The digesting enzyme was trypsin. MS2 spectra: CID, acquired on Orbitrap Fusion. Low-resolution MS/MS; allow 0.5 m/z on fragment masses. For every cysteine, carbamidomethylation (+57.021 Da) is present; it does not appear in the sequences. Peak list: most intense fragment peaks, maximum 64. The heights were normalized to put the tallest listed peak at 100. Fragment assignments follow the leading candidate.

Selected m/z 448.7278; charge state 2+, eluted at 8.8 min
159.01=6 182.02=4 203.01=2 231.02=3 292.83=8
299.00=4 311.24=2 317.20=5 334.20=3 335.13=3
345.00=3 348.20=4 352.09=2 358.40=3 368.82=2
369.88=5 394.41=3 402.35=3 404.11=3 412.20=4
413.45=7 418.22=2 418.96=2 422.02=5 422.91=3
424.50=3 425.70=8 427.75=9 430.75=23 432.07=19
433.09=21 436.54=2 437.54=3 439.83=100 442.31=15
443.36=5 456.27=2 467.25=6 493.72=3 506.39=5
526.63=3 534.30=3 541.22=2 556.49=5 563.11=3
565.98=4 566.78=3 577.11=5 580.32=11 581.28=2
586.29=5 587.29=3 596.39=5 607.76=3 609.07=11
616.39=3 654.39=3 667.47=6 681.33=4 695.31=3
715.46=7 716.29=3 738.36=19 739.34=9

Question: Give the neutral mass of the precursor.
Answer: 895.441 Da; that is (m/z − 1.00728) times 2.

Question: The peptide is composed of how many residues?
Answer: 8 residues in total.

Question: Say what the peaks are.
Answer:
182.02  y1
311.24  y2
467.25  y3
580.32  y4
681.33  y5
738.36  y6
159.01  b2
317.20  b4
586.29  b6
715.46  b7
412.20  b5-H2O
439.83  prec-H2O^2
581.28  y4 isotope
716.29  b7 isotope
739.34  y6 isotope

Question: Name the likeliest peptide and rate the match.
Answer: ASGTLREY (confidence 0.99)

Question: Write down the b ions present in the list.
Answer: b2, b4, b6 and b7.

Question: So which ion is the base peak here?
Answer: The ion prec-H2O^2 gives the peak at m/z 439.83; it corresponds to the whole peptide after loss of water.